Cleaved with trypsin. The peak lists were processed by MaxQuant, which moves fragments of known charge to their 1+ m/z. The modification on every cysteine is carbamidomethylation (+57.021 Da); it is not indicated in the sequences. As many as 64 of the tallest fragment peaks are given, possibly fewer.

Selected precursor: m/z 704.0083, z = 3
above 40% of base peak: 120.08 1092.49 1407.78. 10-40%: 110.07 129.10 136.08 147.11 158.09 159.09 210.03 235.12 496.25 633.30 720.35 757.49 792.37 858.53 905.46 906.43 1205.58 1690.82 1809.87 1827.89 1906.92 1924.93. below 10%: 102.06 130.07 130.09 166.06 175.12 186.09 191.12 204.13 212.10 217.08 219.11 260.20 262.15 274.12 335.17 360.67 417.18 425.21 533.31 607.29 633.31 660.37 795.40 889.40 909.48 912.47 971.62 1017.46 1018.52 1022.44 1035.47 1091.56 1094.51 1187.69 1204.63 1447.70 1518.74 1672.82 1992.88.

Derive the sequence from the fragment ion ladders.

Precursor m/z 704.0083, charge 3+, neutral mass 2109.003 Da.

Take water plus a proton (19.018) as the start and read the y series from the C-terminus:
y1 175.12: +156.10 = R
y2 262.15: +87.03 = S
y3 425.21: +163.06 = Y
y4 496.25: +71.04 = A
y5 633.31: +137.06 = H
y6 720.35: +87.04 = S
y7 906.43: +186.08 = W
y8 1035.47: +129.04 = E
y9 1092.49: +57.02 = G
y10 1205.58: +113.09 = L/I
y12 1447.70: +242.12 = a mass that would fit E + L/I, or K + N, or N + Q
y13 1518.74: +71.04 = A
y15 1690.82: +172.08 = a mass that would fit A + T
y16 1827.89: +137.07 = H
y17 1924.93: +97.04 = P
Step from the final y ion to the whole peptide (MH+): 185.08 = a mass that would fit A + N, or G + Q

b series, N-terminal end first, starting from the mass of a proton (1.007):
b2 186.09: +185.08 = a mass that would fit A + N, or G + Q
b? 792.37: +606.28 = a stretch that the mass alone does not identify
b? 905.46: +113.09 = L/I

Given the precursor mass, the b ion at 792.37 and the y ion at 1447.70 break bonds that are 129.05 apart: E

These singly charged ions give only part of the sequence: [185.08]PH[172.08]AELLGEWSHAYSR. Mass does not tell L from I, so L stands for either.

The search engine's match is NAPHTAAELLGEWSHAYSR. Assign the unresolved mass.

NA accounts for the 185.08 gap (calc. 185.080).
TA accounts for the 172.08 gap (calc. 172.085).
Whole peptide: calculated 2109.003 Da, measured 2109.003.

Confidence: 99%
Ions assigned: imm(E) 102.06, imm(H) 110.07, imm(Y) 136.08, a2 158.09, imm(W) 159.09, y1 175.12, b2 186.09, internal PH 235.12, y2 262.15, internal WS 274.12, y6++ 360.67, y3 425.21, y4 496.25, internal PHTAAE 607.29, y5 633.31, y6 720.35, b8 792.37, y14++ 795.40, y7-NH3 889.40, b9 905.46, y7 906.43, y8-H2O 1017.46, y8 1035.47, y9 1092.49, y10 1205.58, y12 1447.70, y13 1518.74, y15-H2O 1672.82, y15 1690.82, y16-H2O 1809.87, y16 1827.89, y17-H2O 1906.92, y17 1924.93